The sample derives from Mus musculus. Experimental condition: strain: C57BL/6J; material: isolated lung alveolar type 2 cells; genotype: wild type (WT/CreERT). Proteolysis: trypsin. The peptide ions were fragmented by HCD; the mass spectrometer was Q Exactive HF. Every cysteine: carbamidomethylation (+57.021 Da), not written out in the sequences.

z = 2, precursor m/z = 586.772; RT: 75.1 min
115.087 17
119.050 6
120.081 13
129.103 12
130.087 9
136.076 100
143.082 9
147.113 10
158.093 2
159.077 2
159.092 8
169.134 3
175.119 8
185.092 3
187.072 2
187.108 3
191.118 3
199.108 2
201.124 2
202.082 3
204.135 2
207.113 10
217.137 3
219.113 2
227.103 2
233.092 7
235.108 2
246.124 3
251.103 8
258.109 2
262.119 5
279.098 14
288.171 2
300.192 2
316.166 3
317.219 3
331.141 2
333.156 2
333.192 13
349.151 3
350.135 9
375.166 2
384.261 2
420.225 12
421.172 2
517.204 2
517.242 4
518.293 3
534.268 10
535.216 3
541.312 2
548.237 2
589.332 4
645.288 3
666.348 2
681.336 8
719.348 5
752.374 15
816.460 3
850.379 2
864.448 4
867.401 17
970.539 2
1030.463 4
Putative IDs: {"AAYDAFNSWK": 0.99}
Calculated mass: 1171.5298 Da; Matched intensity: 78%; Bond coverage: 8 of 9; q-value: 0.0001
Identified fragments: 115.087 -> a2 | 120.081 -> F immonium | 129.103 -> y1-H2O | 130.087 -> y1-NH3 | 136.076 -> Y immonium | 143.082 -> b2 | 147.113 -> y1 | 159.077 -> int. DA-CO | 159.092 -> W immonium | 187.072 -> int. DA | 191.118 -> int. AF-CO | 202.082 -> int. NS | 207.113 -> int. AY-CO | 219.113 -> int. AF | 235.108 -> int. AY | 251.103 -> int. YD-CO | 262.119 -> int. FN | 279.098 -> int. YD | 316.166 -> y2-NH3 | 331.141 -> int. FNS-H2O | 333.156 -> int. AFN | 333.192 -> y2 | 349.151 -> int. FNS | 350.135 -> int. AYD | 420.225 -> y3 | 421.172 -> b4 | 517.242 -> y4-NH3 | 534.268 -> y4 | 681.336 -> y5 | 752.374 -> y6 | 850.379 -> y7-NH3 | 867.401 -> y7 | 1030.463 -> y8